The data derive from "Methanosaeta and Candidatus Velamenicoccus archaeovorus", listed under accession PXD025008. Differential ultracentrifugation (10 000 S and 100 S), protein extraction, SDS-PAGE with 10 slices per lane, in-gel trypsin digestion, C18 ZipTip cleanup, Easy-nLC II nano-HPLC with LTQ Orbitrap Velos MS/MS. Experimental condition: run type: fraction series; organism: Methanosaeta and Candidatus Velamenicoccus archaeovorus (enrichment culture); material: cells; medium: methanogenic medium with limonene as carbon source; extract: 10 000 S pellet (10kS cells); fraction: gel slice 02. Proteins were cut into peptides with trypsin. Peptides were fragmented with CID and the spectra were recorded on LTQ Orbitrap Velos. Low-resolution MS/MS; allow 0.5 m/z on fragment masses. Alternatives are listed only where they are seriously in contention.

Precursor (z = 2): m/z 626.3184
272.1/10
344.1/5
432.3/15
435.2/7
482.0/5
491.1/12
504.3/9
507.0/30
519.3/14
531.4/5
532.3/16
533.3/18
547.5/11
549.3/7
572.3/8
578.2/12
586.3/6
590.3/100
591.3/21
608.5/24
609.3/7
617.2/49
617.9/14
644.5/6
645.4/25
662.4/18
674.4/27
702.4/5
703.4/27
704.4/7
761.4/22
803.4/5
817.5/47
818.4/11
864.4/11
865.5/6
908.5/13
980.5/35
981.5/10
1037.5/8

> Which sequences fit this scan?
TGLYNLGTGEAR (secure)

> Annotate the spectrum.
- y4, 432.3
- y5, 533.3
- y6, 590.3
- y7, 703.4
- y8, 817.5
- y9, 980.5
- y9^2, 491.1
- y10^2, 547.5
- b3, 272.1
- b4, 435.2
- b5, 549.3
- b6, 662.4
- y6-H2O, 572.3
- y9-H2O^2, 482.0
- b5-H2O, 531.4
- b5-NH3, 532.3
- b6-H2O, 644.5
- b6-NH3, 645.4
- b7-NH3, 702.4
- b8-NH3, 803.4
- p-H2O^2, 617.2
- y6 13C, 591.3
- y7 13C, 704.4
- y8 13C, 818.4
- y9 13C, 981.5

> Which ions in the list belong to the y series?
y4, y5, y6, y7, y8, y9 and y10.

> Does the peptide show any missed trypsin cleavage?
None were missed.

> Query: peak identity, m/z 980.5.
m/z: 980.5 | Ion: y9 | Description: the last 9 residues (YNLGTGEAR), charge 1+